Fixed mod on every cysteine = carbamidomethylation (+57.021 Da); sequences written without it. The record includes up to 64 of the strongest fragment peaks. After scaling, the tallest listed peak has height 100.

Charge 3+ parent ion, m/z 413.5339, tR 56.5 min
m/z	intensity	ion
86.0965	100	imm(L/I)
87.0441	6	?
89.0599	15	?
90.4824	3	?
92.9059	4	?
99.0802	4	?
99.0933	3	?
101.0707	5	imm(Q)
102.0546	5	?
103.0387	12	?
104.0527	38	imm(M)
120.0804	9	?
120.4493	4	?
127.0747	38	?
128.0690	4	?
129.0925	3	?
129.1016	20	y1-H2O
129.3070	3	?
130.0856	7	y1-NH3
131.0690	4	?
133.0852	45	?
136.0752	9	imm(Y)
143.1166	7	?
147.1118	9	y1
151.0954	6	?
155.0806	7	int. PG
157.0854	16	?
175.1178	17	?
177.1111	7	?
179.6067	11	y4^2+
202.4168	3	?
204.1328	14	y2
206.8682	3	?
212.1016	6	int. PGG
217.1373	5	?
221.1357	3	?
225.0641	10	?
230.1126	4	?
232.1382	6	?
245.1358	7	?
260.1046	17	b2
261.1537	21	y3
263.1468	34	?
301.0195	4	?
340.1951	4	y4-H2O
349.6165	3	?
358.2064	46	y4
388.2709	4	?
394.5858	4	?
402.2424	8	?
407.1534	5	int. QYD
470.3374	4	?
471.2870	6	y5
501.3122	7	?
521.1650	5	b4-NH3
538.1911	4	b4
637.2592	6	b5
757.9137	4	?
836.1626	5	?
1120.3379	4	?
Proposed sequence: MQYDVMIPGGK
Certainty: secure, 99%
Elemental formula: C54H87N13O16S2; Theoretical neutral mass: 1237.5835 Da; Precursor mass error: -2.9 ppm; Share of listed intensity explained: 50%; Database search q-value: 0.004; Source protein: Uncharacterized protein (NITMOv2_4475, A0A0K2GIZ3); Location: 192-202; Neutral mass: 1237.580 Da

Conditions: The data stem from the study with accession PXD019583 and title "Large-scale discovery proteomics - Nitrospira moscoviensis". The sample originates from Nitrospira moscoviensis. Sample conditions: run type: fraction series; strain: M-1; genome: NZ_CP011801.1; material: cells; medium: NOB mineral salts medium with nitrite; setting: membrane bioreactor, steady state; extract: soluble protein fraction, high pH reversed-phase fractionated; fraction: high pH fraction 4. Proteins were cut into peptides with trypsin. For these measurements the instrument was Q Exactive.